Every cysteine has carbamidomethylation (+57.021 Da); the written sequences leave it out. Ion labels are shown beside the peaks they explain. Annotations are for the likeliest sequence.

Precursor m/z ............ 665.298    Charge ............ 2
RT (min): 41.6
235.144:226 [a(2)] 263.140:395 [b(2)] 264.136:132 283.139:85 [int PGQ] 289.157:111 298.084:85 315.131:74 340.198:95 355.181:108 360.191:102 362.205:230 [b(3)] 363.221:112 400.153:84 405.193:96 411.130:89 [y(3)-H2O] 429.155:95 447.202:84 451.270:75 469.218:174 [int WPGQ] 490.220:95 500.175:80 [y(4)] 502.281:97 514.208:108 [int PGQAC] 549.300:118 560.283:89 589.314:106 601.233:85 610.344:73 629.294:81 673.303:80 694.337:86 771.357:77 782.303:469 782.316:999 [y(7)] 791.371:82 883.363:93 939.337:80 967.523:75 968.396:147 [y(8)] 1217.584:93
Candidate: YVVWPGQACSY
Confidence in the match: more likely than not
Measured neutral mass: 1328.581 Da

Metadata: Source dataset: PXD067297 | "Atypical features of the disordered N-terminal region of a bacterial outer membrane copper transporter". Organism: Caulobacter vibrioides NA1000. Sample conditions: strain: NA1000; medium: PYE. The digest was prepared with trypsin. The measurements were made on timsTOF Pro.